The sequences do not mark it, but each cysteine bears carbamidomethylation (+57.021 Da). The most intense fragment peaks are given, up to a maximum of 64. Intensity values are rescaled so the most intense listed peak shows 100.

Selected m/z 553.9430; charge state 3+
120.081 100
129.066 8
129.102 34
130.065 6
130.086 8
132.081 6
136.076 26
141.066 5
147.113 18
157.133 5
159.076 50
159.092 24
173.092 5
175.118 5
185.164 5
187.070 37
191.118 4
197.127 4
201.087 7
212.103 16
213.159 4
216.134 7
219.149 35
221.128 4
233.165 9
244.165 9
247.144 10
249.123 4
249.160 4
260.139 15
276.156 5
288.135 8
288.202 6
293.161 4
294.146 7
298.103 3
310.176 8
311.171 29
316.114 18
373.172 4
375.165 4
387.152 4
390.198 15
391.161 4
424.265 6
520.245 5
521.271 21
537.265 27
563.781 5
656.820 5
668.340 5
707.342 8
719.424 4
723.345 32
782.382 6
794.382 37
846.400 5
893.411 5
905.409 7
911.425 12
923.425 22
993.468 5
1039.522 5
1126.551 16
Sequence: VFTWSKENFPNYK (prob. 99%)
Elemental formula: C80H110N18O21
Monoisotopic mass: 1658.8093 Da
Mass error: -1.3 ppm
Share of listed intensity explained: 43%
Bond coverage: 10 of 12
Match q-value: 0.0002
From protein: Family 31 glycosyl hydrolase, alpha-glucosidase (Ferpe_1831, H9UED9)
Location: 224-236
Species: Fervidobacterium pennivorans
Observed mass: 1658.807 Da
Order not fixed by the main ion series: V1-F2, P10-N11
Ion assignments: imm F at 120.081; y1-H2O at 129.102; y1-NH3 at 130.086; imm Y at 136.076; y1 at 147.113; imm W at 159.092; a2 at 219.149; b2 at 247.144; y2 at 310.176; internal-TWS at 375.165; internal-ENF at 391.161; y4 at 521.271; y9++ at 563.781; y10++ at 656.820; y5 at 668.340; y11++ at 707.342; y6 at 782.382; y7-H2O at 893.411; y7 at 911.425; y8 at 1039.522; y9 at 1126.551

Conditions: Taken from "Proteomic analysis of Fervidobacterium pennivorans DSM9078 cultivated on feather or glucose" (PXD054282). Source species: Fervidobacterium pennivorans DSM 9078. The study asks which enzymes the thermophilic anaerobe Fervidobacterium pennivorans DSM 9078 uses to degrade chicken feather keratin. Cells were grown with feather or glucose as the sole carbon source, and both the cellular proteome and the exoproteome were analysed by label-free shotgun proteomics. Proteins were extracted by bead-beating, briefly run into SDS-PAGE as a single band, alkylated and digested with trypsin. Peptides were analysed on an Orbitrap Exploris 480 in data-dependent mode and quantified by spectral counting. For digestion, trypsin was used. Source instrument: Orbitrap Exploris 480.